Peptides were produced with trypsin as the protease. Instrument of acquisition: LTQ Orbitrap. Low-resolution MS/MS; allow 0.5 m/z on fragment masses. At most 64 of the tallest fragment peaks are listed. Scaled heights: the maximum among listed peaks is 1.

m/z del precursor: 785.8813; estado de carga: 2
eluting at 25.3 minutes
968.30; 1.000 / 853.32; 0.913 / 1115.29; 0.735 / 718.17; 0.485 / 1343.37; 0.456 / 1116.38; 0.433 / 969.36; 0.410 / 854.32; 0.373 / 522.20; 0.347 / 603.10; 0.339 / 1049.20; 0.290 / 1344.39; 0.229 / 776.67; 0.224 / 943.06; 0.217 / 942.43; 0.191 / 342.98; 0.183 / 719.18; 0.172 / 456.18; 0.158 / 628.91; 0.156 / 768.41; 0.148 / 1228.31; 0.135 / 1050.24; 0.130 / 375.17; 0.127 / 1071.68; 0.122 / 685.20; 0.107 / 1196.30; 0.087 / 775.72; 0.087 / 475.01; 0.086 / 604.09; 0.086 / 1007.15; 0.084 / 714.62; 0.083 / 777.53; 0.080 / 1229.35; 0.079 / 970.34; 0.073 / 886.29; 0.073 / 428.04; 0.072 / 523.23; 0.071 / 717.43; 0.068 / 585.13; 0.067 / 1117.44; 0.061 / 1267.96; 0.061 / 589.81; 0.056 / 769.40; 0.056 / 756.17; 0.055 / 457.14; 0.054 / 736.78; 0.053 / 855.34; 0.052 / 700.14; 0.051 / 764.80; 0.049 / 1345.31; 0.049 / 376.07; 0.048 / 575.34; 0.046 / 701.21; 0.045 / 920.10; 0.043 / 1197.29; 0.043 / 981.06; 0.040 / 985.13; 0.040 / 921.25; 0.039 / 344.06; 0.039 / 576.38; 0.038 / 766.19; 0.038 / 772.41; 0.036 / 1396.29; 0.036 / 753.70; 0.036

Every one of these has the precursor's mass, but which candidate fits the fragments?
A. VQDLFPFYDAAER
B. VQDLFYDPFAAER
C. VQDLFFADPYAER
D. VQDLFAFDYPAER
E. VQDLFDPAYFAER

VQDLFDPAYFAER, listed as E.

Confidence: secure
Peak assignments:
mz,ion
342.98,b3
375.17,y3
428.04,a4
456.18,b4
457.14,b4 13C
522.20,y4
523.23,y4 13C
575.34,a5
585.13,b5-H2O
603.10,b5
604.09,b5 13C
685.20,y5
700.14,b6-H2O
718.17,b6
719.18,b6 13C
756.17,y6
776.67,parent-H2O(2+)
853.32,y7
854.32,y7 13C
886.29,b8
968.30,y8
969.36,y8 13C
1049.20,b9
1050.24,b9 13C
1115.29,y9
1116.38,y9 13C
1196.30,b10
1197.29,b10 13C
1228.31,y10
1229.35,y10 13C
1343.37,y11
1344.39,y11 13C
1396.29,b12